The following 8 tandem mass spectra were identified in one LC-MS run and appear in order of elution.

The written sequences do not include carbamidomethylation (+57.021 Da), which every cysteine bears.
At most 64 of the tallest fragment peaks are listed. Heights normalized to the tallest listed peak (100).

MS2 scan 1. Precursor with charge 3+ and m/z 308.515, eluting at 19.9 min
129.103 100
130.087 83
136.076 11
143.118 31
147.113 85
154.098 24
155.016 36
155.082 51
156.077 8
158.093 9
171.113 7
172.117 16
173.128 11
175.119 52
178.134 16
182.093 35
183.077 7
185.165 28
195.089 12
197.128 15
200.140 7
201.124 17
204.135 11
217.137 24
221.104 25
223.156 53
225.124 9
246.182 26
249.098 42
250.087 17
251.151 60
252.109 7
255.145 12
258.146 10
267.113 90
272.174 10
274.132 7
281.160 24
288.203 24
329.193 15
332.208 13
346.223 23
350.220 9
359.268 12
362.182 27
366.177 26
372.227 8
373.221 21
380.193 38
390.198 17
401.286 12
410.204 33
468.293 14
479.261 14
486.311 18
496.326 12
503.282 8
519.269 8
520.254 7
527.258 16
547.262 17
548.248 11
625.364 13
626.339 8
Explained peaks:
147.113 → y1 +K
246.182 → y2 +V
359.268 → y3 +L
496.326 → y4 +H
625.364 → y5 +E
129.103 → y1-H2O
130.087 → y1-NH3
182.093 → b2-H2O
183.077 → b2-NH3
281.160 → b3-H2O
410.204 → b4-H2O
547.262 → b5-H2O
548.248 → b5-NH3
274.132 → b5-H2O 2+
350.220 → int(HLV)
362.182 → int(EHL-H2O)
366.177 → int(VEH)
380.193 → int(EHL)
479.261 → int(VEHL)
Candidate: QAVEHLVK
Est. probability: 99%
Formula: C41H70N12O12
Bonds covered: 5 of 7

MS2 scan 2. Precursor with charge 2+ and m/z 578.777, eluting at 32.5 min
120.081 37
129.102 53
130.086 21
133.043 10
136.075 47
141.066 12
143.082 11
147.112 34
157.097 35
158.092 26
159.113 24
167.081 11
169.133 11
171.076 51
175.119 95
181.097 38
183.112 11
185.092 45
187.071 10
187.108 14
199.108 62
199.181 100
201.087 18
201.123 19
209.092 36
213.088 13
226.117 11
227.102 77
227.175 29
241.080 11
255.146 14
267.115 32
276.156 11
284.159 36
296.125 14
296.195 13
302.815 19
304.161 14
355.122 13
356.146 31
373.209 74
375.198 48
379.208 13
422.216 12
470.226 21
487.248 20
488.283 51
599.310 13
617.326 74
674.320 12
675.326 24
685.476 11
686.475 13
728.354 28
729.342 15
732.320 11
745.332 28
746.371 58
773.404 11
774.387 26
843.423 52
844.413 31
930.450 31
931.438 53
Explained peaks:
175.119 → y1 +R
304.161 → y2 +E
375.198 → y3 +A
488.283 → y4 +L
617.326 → y5 +E
746.371 → y6 +E
843.423 → y7 +P
422.216 → y7 2+
930.450 → y8 +S
227.102 → b2 +EP
158.092 → y1-NH3
599.310 → y5-H2O
728.354 → y6-H2O
729.342 → y6-NH3
209.092 → b2-H2O
296.125 → b3-H2O
199.108 → a2
356.146 → int(PEE)
Candidate: EPSPEELAER
Est. probability: 99%
Formula: C48H77N13O20
Bonds covered: 8 of 9
Further peaks fit a co-eluting peptide: LLSVEENPEK, charge 2, m/z 579.31; its peaks: y1 147.112, b2 227.175, y2 276.156, y3 373.209, y4 487.248, y6 745.332, y8 931.438

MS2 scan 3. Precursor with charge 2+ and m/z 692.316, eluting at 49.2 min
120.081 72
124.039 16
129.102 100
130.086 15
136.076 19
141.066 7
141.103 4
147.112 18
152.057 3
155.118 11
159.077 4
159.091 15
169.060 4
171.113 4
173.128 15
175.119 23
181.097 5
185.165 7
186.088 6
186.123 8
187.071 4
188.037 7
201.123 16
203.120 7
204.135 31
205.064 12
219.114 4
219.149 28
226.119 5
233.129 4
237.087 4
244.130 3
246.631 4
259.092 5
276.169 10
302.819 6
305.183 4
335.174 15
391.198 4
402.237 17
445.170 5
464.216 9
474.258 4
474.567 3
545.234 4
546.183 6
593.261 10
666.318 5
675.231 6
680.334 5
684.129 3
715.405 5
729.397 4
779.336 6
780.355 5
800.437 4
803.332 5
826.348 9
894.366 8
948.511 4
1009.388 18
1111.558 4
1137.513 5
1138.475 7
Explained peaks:
147.112 → y1 +K
204.135 → y2 +G
335.174 → y3 +M
464.216 → y4 +E
593.261 → y5 +E
779.336 → y6 +W
894.366 → y7 +D
1009.388 → y8 +D
129.102 → y1-H2O
130.086 → y1-NH3
186.123 → y2-H2O
219.149 → a2
391.198 → int(FKD)
445.170 → int(WEE)
545.234 → int(KDDW)
546.183 → int(DDWE)
120.081 → imm F
159.091 → imm W
Candidate: VFKDDWEEMGK
Est. probability: 99%
Formula: C62H90N14O20S
Bonds covered: 8 of 10

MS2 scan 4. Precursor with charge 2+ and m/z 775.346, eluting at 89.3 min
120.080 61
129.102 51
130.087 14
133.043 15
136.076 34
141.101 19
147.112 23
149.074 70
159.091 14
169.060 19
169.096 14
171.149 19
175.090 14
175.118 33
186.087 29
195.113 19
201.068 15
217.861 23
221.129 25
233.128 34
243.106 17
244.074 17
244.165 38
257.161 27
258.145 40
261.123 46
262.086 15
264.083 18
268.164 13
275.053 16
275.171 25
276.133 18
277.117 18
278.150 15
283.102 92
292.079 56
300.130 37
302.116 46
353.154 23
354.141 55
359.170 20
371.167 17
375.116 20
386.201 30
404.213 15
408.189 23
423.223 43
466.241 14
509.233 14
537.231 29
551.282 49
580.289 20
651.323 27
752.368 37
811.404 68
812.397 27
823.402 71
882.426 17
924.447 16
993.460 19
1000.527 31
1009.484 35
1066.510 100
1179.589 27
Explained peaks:
147.112 → y1 +K
275.171 → y2 +Q
404.213 → y3 +E
551.282 → y4 +F
811.404 → y6 +PY
882.426 → y7 +A
292.079 → b2 +MC
129.102 → y1-H2O
130.087 → y1-NH3
257.161 → y2-H2O
258.145 → y2-NH3
386.201 → y3-H2O
993.460 → y8-NH3
375.116 → b3-H2O
264.083 → a2
408.189 → int(PYF)
537.231 → int(PYFE)
120.080 → imm F
133.043 → imm C(cam)
136.076 → imm Y
Candidate: MCTFQAPYFEQK
Est. probability: 99%
Formula: C70H100N16O20S2
Bonds covered: 7 of 11

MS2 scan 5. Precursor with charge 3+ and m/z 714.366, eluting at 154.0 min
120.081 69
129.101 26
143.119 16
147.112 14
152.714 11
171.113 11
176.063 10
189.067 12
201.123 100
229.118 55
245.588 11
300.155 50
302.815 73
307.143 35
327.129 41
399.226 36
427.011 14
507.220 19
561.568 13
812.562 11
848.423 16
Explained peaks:
147.112 → y1 +K
307.143 → y2 +C
507.220 → y4 +AE
848.423 → y7 +DIL
229.118 → b2 +DI
300.155 → b3 +A
399.226 → b4 +V
129.101 → y1-H2O
201.123 → a2
143.119 → int(AV-CO)
171.113 → int(AV)
327.129 → int(PND)
Candidate: DIAVVVPNDVAAEDILAECK
Est. probability: 90%
Formula: C92H153N23O33S
Bonds covered: 7 of 19

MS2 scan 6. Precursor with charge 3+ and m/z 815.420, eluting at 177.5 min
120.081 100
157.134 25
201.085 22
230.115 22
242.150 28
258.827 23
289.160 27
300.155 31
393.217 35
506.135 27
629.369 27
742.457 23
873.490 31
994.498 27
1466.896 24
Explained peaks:
289.160 → y2 +NR
629.369 → y5 +QVL
742.457 → y6 +L
873.490 → y7 +M
242.150 → b3 +IGA
994.498 → b11
201.085 → int(AE)
300.155 → int(VAE)
120.081 → imm F
Candidate: IGAPGQQGVADVAEFMMLQVLNR
Est. probability: 90%
Formula: C106H174N30O32S2
Bonds covered: 6 of 22

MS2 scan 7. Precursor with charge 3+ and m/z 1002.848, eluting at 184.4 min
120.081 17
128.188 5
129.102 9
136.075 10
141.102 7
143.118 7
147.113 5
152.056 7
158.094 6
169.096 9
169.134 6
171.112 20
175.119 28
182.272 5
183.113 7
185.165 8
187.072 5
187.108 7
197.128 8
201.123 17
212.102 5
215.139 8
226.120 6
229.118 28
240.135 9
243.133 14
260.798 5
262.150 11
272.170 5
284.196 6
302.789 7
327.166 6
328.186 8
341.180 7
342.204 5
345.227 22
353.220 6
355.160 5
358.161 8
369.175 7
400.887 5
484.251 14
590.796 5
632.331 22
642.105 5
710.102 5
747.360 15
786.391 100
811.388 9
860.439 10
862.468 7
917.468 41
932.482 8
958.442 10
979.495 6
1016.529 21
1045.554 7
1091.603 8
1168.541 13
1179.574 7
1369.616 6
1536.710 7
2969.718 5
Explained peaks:
175.119 → y1 +R
345.227 → y3 +AV
632.331 → y6 +ATD
747.360 → y7 +D
860.439 → y8 +I
917.468 → y9 +G
1016.529 → y10 +V
229.118 → b2 +ID
342.204 → b3 +L
1045.554 → b19 2+
158.094 → y1-NH3
1179.574 → b22-NH3 2+
201.123 → a2
240.135 → int(PAA)
328.186 → int(DIV)
353.220 → int(LPAA)
358.161 → int(IED)
369.175 → int(PAAE)
Candidate: IDLPAAEPERVAEEIEDIVGIDATDAVR
Est. probability: 90%
Formula: C129H212N34O48
Bonds covered: 9 of 27

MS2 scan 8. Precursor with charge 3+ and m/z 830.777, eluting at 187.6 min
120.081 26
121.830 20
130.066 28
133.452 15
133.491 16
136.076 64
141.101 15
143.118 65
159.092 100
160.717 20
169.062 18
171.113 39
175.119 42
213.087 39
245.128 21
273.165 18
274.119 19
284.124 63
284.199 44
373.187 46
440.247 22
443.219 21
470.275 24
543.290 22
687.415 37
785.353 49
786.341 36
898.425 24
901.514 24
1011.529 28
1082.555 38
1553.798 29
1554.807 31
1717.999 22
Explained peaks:
175.119 → y1 +R
443.219 → y3 +MH
785.353 → y6 +PMN
898.425 → y7 +L
1011.529 → y8 +I
1082.555 → y9 +A
1553.798 → y13
171.113 → b2 +GI
284.199 → b3 +I
470.275 → b4 +W
143.118 → a2
213.087 → int(PD)
245.128 → int(PF)
284.124 → int(PDA)
373.187 → int(PFQ)
543.290 → int(PFQVA)
120.081 → imm F
159.092 → imm W
1554.807 → y13 13C
Candidate: GIIWPDAIAPFQVAILPMNMHR
Est. probability: 90%
Formula: C116H180N30O27S2
Bonds covered: 10 of 21

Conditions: The study's record names Candida albicans and Proteus mirabilis HI4320. The proteins had been digested by trypsin. Spectra were acquired on Q Exactive HF.